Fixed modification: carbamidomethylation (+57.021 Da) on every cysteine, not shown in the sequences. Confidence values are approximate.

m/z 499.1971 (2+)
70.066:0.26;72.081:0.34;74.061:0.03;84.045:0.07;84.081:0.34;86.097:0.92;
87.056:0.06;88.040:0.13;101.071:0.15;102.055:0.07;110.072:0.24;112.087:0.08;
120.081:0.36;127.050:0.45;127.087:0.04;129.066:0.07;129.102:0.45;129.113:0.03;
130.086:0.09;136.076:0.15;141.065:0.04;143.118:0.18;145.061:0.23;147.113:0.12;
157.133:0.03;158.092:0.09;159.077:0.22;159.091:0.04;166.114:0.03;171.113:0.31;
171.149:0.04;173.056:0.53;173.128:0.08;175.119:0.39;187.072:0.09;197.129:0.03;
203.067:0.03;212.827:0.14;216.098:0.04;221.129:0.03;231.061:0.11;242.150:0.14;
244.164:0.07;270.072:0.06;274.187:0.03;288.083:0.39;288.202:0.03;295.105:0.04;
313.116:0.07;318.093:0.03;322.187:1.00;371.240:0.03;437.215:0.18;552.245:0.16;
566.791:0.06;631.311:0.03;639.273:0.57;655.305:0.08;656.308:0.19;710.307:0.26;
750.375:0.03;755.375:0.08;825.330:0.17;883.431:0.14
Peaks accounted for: 88.040 is imm. D; 112.087 is imm. R-17; 120.081 is imm. F; 129.113 is imm. R; 145.061 is a(2); 158.092 is y(1)-17; 173.056 is b(2); 175.119 is y(1); 270.072 is b(3)-18; 288.083 is b(3); 318.093 is SDD internal; 322.187 is y(2); 437.215 is y(3); 552.245 is y(4); 639.273 is y(5); 710.307 is y(6); 825.330 is y(7)
Leading candidate: GDDASDDFR [99%]
Modifications: none
Chemical formula: C39H56N12O19
Monoisotopic mass: 996.3785 Da
Protein: Uncharacterized protein (DPMN_109177, A0A9D4QLQ9)
Protein's organism: Dreissena polymorpha
Observed mass: 996.380 Da
Stretches of unproven order: G1-D2

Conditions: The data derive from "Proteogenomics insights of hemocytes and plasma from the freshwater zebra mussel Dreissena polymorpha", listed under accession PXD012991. The sample analysed here came from Dreissena polymorpha. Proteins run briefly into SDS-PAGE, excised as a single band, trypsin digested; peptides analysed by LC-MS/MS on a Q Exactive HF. Digestion was done with trypsin.